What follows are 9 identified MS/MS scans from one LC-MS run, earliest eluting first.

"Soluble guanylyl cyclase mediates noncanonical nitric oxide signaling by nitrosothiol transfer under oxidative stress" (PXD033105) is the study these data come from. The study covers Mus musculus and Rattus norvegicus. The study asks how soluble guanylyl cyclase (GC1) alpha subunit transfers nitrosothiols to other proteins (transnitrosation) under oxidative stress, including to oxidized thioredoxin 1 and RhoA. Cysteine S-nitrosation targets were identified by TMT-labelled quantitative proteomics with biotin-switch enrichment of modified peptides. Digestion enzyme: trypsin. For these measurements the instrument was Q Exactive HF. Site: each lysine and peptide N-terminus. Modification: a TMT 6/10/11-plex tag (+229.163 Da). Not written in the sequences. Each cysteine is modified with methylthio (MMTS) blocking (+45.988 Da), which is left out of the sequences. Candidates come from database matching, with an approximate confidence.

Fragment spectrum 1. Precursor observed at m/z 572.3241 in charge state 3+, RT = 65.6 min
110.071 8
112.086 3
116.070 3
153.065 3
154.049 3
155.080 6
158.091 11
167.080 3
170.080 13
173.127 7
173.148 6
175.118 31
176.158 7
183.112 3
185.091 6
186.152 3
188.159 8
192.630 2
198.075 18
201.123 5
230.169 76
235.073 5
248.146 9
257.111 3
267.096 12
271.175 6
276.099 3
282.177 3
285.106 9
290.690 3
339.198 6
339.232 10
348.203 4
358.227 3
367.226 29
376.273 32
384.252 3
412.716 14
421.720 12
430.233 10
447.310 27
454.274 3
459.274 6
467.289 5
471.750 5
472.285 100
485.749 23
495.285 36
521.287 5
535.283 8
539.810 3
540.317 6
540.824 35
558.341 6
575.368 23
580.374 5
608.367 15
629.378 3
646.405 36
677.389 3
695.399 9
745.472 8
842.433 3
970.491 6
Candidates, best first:
- HQISM(+15.99)QVAQAK, 99%
Calculated mass: 1713.9602 Da
Precursor mass error: -5.6 ppm
Bonds covered: 10 of 10
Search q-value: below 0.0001
Precursor neutral mass: 1713.950 Da
Ions assigned:
110.071,imm. H
173.127,int IS-CO
183.112,int IS-H2O
201.123,int IS
230.169,cleaved tag
235.073,int SM(+15.99)
248.146,b2^2
276.099,int M(+15.99)Q
339.198,b4-H2O^2
339.232,a1
348.203,b4^2
367.226,b1
376.273,y1
412.716,b5-H2O^2
421.720,b5^2
447.310,y2
467.289,a2
485.749,b6^2
495.285,b2
535.283,b7^2
558.341,y3-NH3
575.368,y3
580.374,a3
608.367,b3
629.378,y4-NH3
646.405,y4
677.389,b4-H2O
695.399,b4
745.472,y5
842.433,b5
970.491,b6

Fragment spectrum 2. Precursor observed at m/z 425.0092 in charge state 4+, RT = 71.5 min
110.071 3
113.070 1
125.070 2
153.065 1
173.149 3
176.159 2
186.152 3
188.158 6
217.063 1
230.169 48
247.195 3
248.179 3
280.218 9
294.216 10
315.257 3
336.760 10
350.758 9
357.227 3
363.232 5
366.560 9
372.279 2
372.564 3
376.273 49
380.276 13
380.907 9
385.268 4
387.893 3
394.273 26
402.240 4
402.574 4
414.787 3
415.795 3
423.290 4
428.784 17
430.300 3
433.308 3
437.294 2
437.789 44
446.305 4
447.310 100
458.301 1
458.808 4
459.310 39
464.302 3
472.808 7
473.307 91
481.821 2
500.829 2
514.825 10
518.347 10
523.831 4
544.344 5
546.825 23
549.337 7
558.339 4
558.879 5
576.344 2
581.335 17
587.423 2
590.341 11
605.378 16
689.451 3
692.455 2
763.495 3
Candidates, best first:
- KLSSAM(+15.99)SAAK, 99%
Calculated mass: 1696.0162 Da
Precursor mass error: -5.0 ppm
Bonds covered: 9 of 9
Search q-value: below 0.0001
Precursor neutral mass: 1696.008 Da
Ions assigned:
230.169,cleaved tag
294.216,b1^2
350.758,b2^2
376.273,y1
385.268,b3-H2O^2
394.273,b3^2
428.784,b4-H2O^2
437.789,b4^2
447.310,y2
464.302,b5-H2O^2
473.307,b5^2
518.347,y3
546.825,b6^2
581.335,b7-H2O^2
587.423,b1
590.341,b7^2
605.378,y4

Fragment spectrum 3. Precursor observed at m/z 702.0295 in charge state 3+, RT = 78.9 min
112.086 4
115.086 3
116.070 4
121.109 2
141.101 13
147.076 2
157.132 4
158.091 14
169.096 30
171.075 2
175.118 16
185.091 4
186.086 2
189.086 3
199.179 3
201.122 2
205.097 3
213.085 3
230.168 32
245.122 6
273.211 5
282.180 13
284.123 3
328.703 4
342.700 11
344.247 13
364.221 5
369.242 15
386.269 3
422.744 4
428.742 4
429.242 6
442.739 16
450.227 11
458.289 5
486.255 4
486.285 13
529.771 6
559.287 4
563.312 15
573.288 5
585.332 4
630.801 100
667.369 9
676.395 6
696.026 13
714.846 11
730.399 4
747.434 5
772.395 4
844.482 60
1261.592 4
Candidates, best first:
- RPSNAESSSDPAILSTSR, 99%
Calculated mass: 2103.0759 Da
Precursor mass error: -4.4 ppm
Bonds covered: 12 of 17
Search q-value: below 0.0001
Organism: Rattus norvegicus
Precursor neutral mass: 2103.067 Da
Ions assigned:
112.086,imm. R-NH3
141.101,int PA-CO
158.091,y1-NH3
169.096,int PA
171.075,int ST-H2O
175.118,y1
185.091,int PS
186.086,int NA
189.086,int ST
201.122,int LS
213.085,int DP
230.168,cleaved tag
245.122,y2-NH3
282.180,int PAI
284.123,int DPA
342.700,b4^2
386.269,b1
422.744,y8^2
442.739,b6^2
450.227,y4
486.255,b7^2
529.771,b8^2
563.312,y5
573.288,b9^2
630.801,b10^2
667.369,b4-NH3
676.395,y6
696.026,parent-H2O^3
714.846,b12^2
730.399,y7-NH3
747.434,y7
844.482,y8

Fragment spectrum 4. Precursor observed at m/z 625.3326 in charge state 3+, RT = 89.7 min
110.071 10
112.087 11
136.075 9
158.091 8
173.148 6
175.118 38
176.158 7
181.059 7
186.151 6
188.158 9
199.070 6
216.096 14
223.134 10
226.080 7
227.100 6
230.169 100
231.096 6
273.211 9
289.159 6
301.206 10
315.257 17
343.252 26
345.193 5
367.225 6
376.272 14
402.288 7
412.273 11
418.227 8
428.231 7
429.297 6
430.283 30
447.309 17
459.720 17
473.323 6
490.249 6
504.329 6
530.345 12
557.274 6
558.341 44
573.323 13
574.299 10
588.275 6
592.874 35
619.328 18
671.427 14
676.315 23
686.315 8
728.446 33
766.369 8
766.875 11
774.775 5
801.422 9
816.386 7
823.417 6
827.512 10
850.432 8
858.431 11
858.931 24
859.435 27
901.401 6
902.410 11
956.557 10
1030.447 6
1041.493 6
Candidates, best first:
- LSQIGVENTEENRR, 99%
Calculated mass: 1872.9856 Da
Precursor mass error: -5.2 ppm
Bonds covered: 10 of 13
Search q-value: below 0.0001
Precursor neutral mass: 1872.976 Da
Ions assigned:
112.087,imm. R-NH3
158.091,y1-NH3
175.118,y1
216.096,int SQ
223.134,y3^2
230.169,cleaved tag
231.096,int TE
315.257,a1
343.252,b1
402.288,a2
412.273,b2-H2O
428.231,y3-NH3
430.283,b2
459.720,y7^2
530.345,a3
557.274,y4-NH3
558.341,b3
574.299,y4
619.328,parent-H2O^3
671.427,b4
686.315,y5-NH3
728.446,b5
766.369,y13^2
766.875,y13^2 isotope
827.512,b6
850.432,b13^2
901.401,y7-NH3
956.557,b7
1030.447,y8-NH3

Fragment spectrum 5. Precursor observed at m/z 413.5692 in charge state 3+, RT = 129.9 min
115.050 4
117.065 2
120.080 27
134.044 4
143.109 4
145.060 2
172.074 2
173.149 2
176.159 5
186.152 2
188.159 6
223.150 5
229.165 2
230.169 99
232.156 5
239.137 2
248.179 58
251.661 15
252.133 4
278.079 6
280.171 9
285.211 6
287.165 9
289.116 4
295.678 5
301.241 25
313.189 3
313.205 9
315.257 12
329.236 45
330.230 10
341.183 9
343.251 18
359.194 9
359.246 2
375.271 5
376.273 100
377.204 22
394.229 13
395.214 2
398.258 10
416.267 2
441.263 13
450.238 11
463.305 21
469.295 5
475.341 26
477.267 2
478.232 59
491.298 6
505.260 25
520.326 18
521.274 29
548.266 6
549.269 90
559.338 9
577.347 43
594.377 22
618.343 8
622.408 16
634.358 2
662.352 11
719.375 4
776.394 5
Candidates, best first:
- VCALGGSK, 99%
Calculated mass: 1237.6928 Da
Precursor mass error: -5.7 ppm
Bonds covered: 7 of 7
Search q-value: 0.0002
Organism: Rattus norvegicus
Precursor neutral mass: 1237.686 Da
Ions assigned:
115.050,int GG
117.065,int GS-CO
145.060,int GS
223.150,y2-H2O^2
230.169,cleaved tag
232.156,y2^2
251.661,y3-H2O^2
280.171,y4-H2O^2
301.241,a1
329.236,b1
359.246,y1-NH3
376.273,y1
450.238,a2
463.305,y2
478.232,b2
520.326,y3
521.274,a3
549.269,b3
559.338,y4-H2O
577.347,y4
634.358,a4
662.352,b4
719.375,b5
776.394,b6

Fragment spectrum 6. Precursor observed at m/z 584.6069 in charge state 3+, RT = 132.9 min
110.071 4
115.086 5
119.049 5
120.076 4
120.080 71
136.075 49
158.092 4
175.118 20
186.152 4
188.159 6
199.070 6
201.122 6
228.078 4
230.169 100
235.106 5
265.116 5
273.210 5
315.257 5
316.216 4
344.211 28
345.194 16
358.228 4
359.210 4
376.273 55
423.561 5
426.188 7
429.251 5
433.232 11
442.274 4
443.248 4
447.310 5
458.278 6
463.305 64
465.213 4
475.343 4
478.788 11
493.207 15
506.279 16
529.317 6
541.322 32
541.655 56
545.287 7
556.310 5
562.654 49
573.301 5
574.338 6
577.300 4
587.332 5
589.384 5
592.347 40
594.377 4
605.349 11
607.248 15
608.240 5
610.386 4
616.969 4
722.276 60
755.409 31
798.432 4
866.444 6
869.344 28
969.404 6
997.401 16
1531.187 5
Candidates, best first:
- NCNDFQYESK, 99%
Calculated mass: 1750.8060 Da
Precursor mass error: -4.1 ppm
Bonds covered: 9 of 9
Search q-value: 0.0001
Precursor neutral mass: 1750.799 Da
Ions assigned:
120.080,imm. F
136.075,imm. Y
230.169,cleaved tag
316.216,a1
344.211,b1
376.273,y1
433.232,y5-H2O^2
463.305,y2
465.213,a2
493.207,b2
574.338,y3-H2O
592.347,y3
607.248,b3
722.276,b4
755.409,y4
866.444,y5-NH3
869.344,b5
969.404,a6
997.401,b6

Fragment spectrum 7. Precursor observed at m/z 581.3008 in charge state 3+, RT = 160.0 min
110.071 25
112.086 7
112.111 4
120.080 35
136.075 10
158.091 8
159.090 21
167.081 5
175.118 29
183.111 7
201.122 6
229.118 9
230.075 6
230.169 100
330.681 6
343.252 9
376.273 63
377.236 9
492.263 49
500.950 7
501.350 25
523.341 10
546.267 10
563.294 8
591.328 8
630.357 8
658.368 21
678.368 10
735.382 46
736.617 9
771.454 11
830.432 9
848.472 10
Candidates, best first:
- FDVSGLTTEQM(+15.99)LR, 99%
Calculated mass: 1740.8919 Da
Precursor mass error: -6.5 ppm
Bonds covered: 8 of 12
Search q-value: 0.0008
Precursor neutral mass: 1740.881 Da
Ions assigned:
112.086,imm. R-NH3
120.080,imm. F
158.091,y1-NH3
175.118,y1
230.169,cleaved tag
377.236,b1
492.263,b2
546.267,y4-NH3
563.294,y4
591.328,b3
678.368,b4
735.382,b5
830.432,y7-CH4SO
848.472,b6

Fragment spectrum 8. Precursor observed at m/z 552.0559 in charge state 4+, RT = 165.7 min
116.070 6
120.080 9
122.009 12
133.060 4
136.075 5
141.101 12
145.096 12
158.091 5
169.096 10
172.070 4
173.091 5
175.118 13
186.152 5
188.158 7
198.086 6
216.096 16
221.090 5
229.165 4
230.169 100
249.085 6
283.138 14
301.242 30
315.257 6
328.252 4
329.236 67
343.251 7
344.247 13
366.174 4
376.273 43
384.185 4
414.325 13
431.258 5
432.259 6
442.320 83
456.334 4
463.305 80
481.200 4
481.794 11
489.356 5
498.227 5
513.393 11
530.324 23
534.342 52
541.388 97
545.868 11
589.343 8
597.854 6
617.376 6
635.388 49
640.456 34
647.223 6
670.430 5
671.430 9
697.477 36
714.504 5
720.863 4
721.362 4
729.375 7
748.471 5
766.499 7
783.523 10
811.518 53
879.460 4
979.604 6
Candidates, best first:
- VIVVGNPANTNCLTASK, 99%
Calculated mass: 2204.2063 Da
Precursor mass error: -5.3 ppm
Bonds covered: 12 of 16
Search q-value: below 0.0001
Precursor neutral mass: 2204.194 Da
Ions assigned:
141.101,int PA-CO
145.096,int TA-CO
169.096,int PA
172.070,int GN
173.091,int TA
198.086,int NT-H2O
216.096,int NT
230.169,cleaved tag
283.138,int NPA
301.242,a1
329.236,b1
376.273,y1
384.185,int PANT
414.325,a2
442.320,b2
463.305,y2
498.227,int PANTN
513.393,a3
534.342,y3
541.388,b3
617.376,y4-H2O
635.388,y4
640.456,b4
647.223,int PANTNC
697.477,b5
748.471,y5
783.523,a6
811.518,b6
879.460,y6-H2O
979.604,b8

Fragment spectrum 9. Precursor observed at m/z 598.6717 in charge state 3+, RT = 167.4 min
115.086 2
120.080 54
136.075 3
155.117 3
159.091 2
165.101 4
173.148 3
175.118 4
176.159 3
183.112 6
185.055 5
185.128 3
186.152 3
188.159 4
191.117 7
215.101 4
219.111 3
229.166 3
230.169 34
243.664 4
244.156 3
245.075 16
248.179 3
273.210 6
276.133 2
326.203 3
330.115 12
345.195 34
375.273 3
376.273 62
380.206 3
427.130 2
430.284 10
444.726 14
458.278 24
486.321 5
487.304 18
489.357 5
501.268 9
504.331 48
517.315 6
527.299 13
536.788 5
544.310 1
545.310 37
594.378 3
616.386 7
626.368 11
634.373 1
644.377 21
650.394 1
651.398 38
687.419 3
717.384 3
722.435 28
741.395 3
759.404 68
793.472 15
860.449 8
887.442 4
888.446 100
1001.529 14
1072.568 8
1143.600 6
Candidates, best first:
- DLSVDELAAFQK, 99%
Calculated mass: 1792.9977 Da
Precursor mass error: -2.4 ppm
Bonds covered: 11 of 11
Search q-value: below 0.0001
Organism: Rattus norvegicus
Precursor neutral mass: 1792.993 Da
Ions assigned:
120.080,imm. F
185.128,int LA
191.117,int AF-CO
215.101,int VD
219.111,int AF
230.169,cleaved tag
244.156,y2-NH3^2
245.075,int DE
276.133,int FQ
326.203,y3^2
345.195,b1
376.273,y1
430.284,a2
458.278,b2
486.321,y2-H2O
487.304,y2-NH3
504.331,y2
517.315,a3
527.299,b3-H2O
545.310,b3
616.386,a4
626.368,b4-H2O
634.373,y3-NH3
644.377,b4
651.398,y3
722.435,y4
741.395,b5-H2O
759.404,b5
793.472,y5
860.449,a6
888.446,b6
1001.529,b7
1072.568,b8
1143.600,b9